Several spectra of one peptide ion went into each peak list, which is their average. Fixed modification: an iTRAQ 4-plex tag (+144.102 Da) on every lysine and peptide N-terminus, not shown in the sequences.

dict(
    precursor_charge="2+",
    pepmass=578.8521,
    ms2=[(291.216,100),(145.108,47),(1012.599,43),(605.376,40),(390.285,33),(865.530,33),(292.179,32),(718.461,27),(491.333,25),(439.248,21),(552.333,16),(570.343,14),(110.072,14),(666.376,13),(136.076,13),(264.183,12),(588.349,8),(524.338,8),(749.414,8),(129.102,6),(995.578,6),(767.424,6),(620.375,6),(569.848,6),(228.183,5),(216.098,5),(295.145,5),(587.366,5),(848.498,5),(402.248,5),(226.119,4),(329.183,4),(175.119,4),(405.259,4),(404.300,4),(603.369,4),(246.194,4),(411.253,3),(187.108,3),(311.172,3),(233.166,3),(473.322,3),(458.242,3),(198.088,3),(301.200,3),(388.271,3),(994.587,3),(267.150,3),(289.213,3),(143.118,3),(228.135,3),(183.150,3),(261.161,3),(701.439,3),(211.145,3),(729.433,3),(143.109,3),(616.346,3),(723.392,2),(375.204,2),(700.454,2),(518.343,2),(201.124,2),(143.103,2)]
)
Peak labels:
- 291.216: y_1 +K
- 390.285: y_2 +V
- 491.333: y_3 +T
- 605.376: y_4 +N
- 718.461: y_5 +L
- 865.530: y_6 +F
- 292.179: b_1 +F
- 439.248: b_2 +F
- 552.333: b_3 +L
- 666.376: b_4 +N
- 767.424: b_5 +T
- 473.322: y_3-H2O
- 587.366: y_4-H2O
- 588.349: y_4-NH3
- 700.454: y_5-H2O
- 701.439: y_5-NH3
- 749.414: b_5-H2O
- 264.183: a_1
- 411.253: a_2
- 524.338: a_3
- 569.848: prec-H2O++
- 570.343: prec-NH3++
- 198.088: int. NT-H2O
- 201.124: int. TV
- 216.098: int. NT
- 228.135: int. LN
- 233.166: int. FL-CO
- 261.161: int. FL
- 311.172: int. LNT-H2O
- 329.183: int. LNT
- 375.204: int. FLN
- 145.108: whole tag
Leading candidate: FFLNTVK
Probability: 99%
Modifications: only the fixed ones
Order not shown by the fragments: none

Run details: Sample source (organism): Plasmodium falciparum. Which fragmentation method? HCD.